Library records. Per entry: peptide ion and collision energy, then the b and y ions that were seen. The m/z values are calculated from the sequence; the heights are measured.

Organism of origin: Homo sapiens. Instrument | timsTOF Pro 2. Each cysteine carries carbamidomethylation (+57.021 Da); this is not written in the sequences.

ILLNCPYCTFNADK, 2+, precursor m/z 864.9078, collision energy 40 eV
(227.1754 65.8) <b2>
(447.2198 83.9) <y4>
(454.3024 74.9) <b4>
(594.2882 100.0) <y5>
(614.3331 89.3) <b5>
(695.3359 46.5) <y6>
(711.3858 49.2) <b6>
(855.3665 55.1) <y7>
(874.4492 74.3) <b7>
(1018.4299 70.6) <y8>
(1034.4797 11.2) <b8>
(1115.4827 45.5) <y9>
(1275.5133 57.8) <y10>
(1389.5562 51.9) <y11>
(1396.6388 21.9) <b11>
(1502.6403 49.7) <y12>

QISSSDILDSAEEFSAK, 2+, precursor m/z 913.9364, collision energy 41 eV
(242.1499 44.9) <b2>
(305.1819 83.7) <y3>
(416.2140 100.0) <b4>
(452.2504 69.7) <y4>
(581.2930 68.0) <y5>
(710.3356 49.1) <y6>
(731.3570 51.3) <b7>
(844.4411 10.3) <b8>
(868.4047 29.5) <y8>
(983.4316 33.3) <y9>
(1096.5157 52.1) <y10>
(1209.5997 42.7) <y11>
(1324.6267 21.8) <y12>
(1411.6587 36.3) <y13>
(1585.7228 43.6) <y15>

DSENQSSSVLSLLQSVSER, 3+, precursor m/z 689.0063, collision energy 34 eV
(332.1088 31.5) <b3>
(391.1936 51.7) <y3>
(466.2640 50.9) <y8^2+>
(490.2620 73.2) <y4>
(574.2103 37.0) <b5>
(577.2940 100.0) <y5>
(661.2424 17.6) <b6>
(705.3526 41.4) <y6>
(748.2744 31.1) <b7>
(810.4336 55.3) <y15^2+>
(818.4366 73.6) <y7>
(835.3065 24.5) <b8>
(931.5207 42.5) <y8>
(934.3748 20.9) <b9>
(1018.5527 39.6) <y9>
(1047.4589 14.3) <b10>
(1131.6368 37.4) <y10>

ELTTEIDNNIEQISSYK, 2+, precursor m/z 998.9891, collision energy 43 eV
(397.2082 90.0) <y3>
(445.2293 52.7) <b4>
(484.2402 73.3) <y4>
(574.2719 72.0) <b5>
(687.3560 80.7) <b6>
(725.3828 79.3) <y6>
(802.3829 100.0) <b7>
(854.4254 32.7) <y7>
(967.5095 57.3) <y8>
(1030.4688 92.7) <b9>
(1310.6223 60.0) <y11>
(1423.7063 38.0) <y12>
(1600.7700 54.0) <b14>

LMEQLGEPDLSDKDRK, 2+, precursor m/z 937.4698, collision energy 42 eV
(502.2330 88.5) <b4>
(615.3171 43.9) <b5>
(801.3811 74.5) <b7>
(861.4789 77.1) <y7>
(976.5058 14.0) <y8>
(1013.4608 47.8) <b9>
(1073.5586 49.0) <y9>
(1259.6227 100.0) <y11>

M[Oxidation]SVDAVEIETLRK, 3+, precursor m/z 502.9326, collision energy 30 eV
(416.2980 49.5) <y3>
(444.7611 63.4) <y7^2+>
(449.1701 52.1) <b4>
(517.3456 33.4) <y4>
(520.2072 54.6) <b5>
(529.8138 58.7) <y9^2+>
(587.3273 54.9) <y10^2+>
(619.2756 27.8) <b6>
(646.3882 34.1) <y5>
(680.3776 53.0) <y12^2+>
(759.4723 87.1) <y6>
(888.5149 100.0) <y7>
(987.5833 36.6) <y8>
(1173.6473 47.9) <y10>

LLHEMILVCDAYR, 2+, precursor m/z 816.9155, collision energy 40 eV
(364.2343 100.0) <b3>
(409.2194 40.6) <y3>
(493.2769 59.8) <b4>
(624.3174 63.9) <b5>
(684.2770 44.7) <y5>
(737.4014 41.8) <b6>
(783.3454 57.4) <y6>
(896.4294 23.4) <y7>
(1009.5135 28.3) <y8>
(1140.5540 16.8) <y9>
(1269.5966 5.7) <y10>
(1406.6555 28.7) <y11>

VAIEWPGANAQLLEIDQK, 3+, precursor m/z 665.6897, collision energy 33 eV
(413.2395 100.0) <b4>
(632.3250 66.0) <y5>
(745.4091 80.8) <y6>
(1009.5101 64.8) <b10>

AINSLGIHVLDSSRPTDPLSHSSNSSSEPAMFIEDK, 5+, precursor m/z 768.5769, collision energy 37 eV
(386.2034 44.6) <b4>
(391.1823 51.5) <y3>
(475.7362 80.5) <y8^2+>
(504.2664 77.5) <y4>
(556.3090 100.0) <b6>
(651.3348 80.1) <y5>
(771.3430 33.8) <y14^2+>
(782.3753 39.8) <y6>
(853.4124 32.9) <y7>
(888.9656 86.6) <b17^2+>
(950.4652 51.5) <y8>
(1133.6313 40.3) <b11>
(1353.6193 71.9) <y25^2+>

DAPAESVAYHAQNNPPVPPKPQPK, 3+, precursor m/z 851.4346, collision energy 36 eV
(284.1241 57.1) <b3>
(355.1612 65.0) <b4>
(469.2769 35.5) <y4>
(542.8293 66.5) <y10^2+>
(597.3719 42.8) <y5>
(599.8508 82.8) <y11^2+>
(670.3043 33.5) <b7>
(677.8047 91.1) <b13^2+>
(694.4246 47.8) <y6>
(756.4201 63.0) <y14^2+>
(791.4774 81.3) <y7>
(824.9495 46.3) <y15^2+>
(881.4132 77.8) <b17^2+>
(890.5458 30.5) <y8>
(941.9998 100.0) <y17^2+>
(987.5986 33.0) <y9>
(1041.4636 20.2) <b10>
(1042.5134 63.5) <b20^2+>
(1084.6514 36.0) <y10>
(1099.5713 59.1) <y20^2+>
(1183.6162 48.8) <y22^2+>
(1240.5593 7.9) <b12>
(1354.6022 57.6) <b13>

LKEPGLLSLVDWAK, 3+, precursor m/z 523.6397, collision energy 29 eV
(242.1863 58.7) <b2>
(404.2292 8.5) <y3>
(409.7240 41.7) <y7^2+>
(519.2562 42.0) <y4>
(525.3031 97.6) <b5>
(618.3246 75.4) <y5>
(638.3872 44.7) <b6>
(731.4086 33.4) <y6>
(751.4713 27.3) <b7>
(818.4407 100.0) <y7>
(838.5033 30.4) <b8>
(931.5247 32.8) <y8>
(951.5873 66.6) <b9>

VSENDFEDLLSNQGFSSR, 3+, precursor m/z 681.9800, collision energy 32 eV
(349.1830 100.0) <y3>
(496.2514 86.2) <y4>
(553.2729 59.0) <y5>
(681.3315 41.5) <y6>
(692.2886 41.9) <b6>
(795.3744 50.2) <y7>
(821.3312 23.5) <b7>
(864.8948 40.6) <y15^2+>
(882.4064 58.1) <y8>
(995.4905 54.8) <y9>
(1162.5262 81.1) <b10>